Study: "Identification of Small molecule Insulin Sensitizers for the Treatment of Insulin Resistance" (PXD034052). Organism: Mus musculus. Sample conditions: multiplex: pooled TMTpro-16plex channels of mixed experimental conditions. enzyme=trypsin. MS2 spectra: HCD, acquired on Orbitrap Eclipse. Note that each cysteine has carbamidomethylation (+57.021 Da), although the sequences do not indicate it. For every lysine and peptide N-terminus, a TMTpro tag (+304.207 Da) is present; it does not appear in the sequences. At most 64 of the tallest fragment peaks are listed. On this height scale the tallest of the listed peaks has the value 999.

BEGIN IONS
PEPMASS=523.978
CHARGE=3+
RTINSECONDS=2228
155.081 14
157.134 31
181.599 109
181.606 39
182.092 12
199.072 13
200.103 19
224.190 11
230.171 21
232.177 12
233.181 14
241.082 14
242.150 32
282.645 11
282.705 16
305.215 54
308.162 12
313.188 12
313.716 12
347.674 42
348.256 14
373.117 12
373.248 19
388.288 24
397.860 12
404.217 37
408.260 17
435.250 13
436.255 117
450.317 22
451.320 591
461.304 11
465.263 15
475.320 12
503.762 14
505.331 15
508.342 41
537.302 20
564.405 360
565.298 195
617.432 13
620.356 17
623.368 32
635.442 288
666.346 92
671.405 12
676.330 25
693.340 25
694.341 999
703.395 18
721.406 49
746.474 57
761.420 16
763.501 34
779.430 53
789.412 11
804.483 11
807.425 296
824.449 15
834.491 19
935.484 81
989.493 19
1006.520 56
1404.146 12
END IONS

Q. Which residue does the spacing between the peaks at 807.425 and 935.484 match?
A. The step is 128.059; glutamine (Q) has residue mass 128.059 and matches it.

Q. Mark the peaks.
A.
200.10  internal QA
242.15  internal LQ
282.71  y2^2
305.22  tag ion
313.19  internal LQA
408.26  a1
436.26  b1
451.32  y1
537.30  a2
564.41  y2
565.30  b2
617.43  y3-H2O
635.44  y3
666.35  a3
676.33  b3-H2O
694.34  b3
746.47  y4-NH3
763.50  y4
779.43  a4
789.41  b4-H2O
807.43  b4
935.48  b5
989.49  b6-NH3
1006.52  b6

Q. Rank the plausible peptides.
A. {"MEELQALK": "99%"}